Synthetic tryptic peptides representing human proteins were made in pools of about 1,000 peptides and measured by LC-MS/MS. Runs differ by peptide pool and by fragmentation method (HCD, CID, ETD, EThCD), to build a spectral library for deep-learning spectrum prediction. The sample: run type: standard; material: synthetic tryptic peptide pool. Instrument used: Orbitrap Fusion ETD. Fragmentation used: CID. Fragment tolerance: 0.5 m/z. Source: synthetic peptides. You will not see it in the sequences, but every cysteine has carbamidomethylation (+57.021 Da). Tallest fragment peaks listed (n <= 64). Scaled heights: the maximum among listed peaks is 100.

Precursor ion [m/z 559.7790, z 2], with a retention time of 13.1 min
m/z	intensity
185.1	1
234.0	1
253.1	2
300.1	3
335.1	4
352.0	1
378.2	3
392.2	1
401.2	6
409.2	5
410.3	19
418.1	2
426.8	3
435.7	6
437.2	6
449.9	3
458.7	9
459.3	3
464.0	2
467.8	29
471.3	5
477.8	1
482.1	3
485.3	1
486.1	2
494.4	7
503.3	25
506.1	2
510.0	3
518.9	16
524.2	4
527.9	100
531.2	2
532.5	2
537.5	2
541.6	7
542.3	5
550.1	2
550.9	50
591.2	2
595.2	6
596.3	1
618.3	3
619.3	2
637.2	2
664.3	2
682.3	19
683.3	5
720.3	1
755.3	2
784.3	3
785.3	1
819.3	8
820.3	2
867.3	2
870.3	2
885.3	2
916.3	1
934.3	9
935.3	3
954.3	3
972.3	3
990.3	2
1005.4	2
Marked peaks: 234.0: y2 +SK, 335.1: y3 +T, 482.1: y4 +M[Oxidation], 595.2: y5 +L, 682.3: y6 +S, 819.3: y7 +H, 410.3: y7²⁺, 934.3: y8 +D, 467.8: y8²⁺, 503.3: y9²⁺ +A, 300.1: b3 +IAD, 437.2: b4 +H, 524.2: b5 +S, 637.2: b6 +L, 784.3: b7 +M[Oxidation], 885.3: b8 +T, 972.3: b9 +S, 458.7: y8-H2O²⁺, 954.3: b9-H2O, 409.2: a4, 550.9: parent-H2O²⁺, 596.3: y5 iso1, 683.3: y6 iso1, 785.3: b7 iso1, 820.3: y7 iso1, 935.3: y8 iso1
Rank 1: IADHSLM[Oxidation]TSK (confidence 0.99)
Elemental formula: C46H79N13O17S | Explained intensity: 52% | Backbone bonds with an ion: 9 of 9 | Cleavage: one end was not made by the enzyme